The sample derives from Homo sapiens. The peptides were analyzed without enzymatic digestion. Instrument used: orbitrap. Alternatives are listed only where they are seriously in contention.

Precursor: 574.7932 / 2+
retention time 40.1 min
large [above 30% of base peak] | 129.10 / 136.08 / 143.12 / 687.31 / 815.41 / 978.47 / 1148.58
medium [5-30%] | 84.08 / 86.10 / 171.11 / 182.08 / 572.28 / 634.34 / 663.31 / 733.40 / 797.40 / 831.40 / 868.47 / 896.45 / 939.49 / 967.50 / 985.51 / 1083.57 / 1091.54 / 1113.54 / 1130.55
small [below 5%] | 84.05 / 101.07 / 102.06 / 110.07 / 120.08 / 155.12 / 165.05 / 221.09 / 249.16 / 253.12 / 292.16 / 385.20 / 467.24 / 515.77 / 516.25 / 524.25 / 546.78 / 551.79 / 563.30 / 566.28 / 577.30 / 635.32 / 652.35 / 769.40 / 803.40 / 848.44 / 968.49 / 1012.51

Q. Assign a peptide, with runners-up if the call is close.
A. GLYKDRYAY (very strong)

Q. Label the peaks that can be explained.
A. 84.08: immonium K-NH3 | 86.10: immonium L/I | 136.08: immonium Y | 143.12: a2 | 171.11: b2 | 182.08: y1 | 253.12: y2 | 292.16: YK internal | 563.30: YKDR internal | 566.28: precursor-NH3^2 | 572.28: y4 | 577.30: b5 | 687.31: y5 | 733.40: b6 | 797.40: y6-H2O | 815.41: y6 | 967.50: b8 | 978.47: y7 | 1148.58: precursor

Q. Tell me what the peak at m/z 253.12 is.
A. For m/z 253.12, the assignment is y2: the last 2 residues (AY), charge 1+.

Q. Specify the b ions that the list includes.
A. b2, b5, b6 and b8.

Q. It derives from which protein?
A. Intraflagellar transport protein 122 homolog (IFT122, Q9HBG6), residues 357 to 365.

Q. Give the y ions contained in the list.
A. y1, y2, y4, y5, y6 and y7.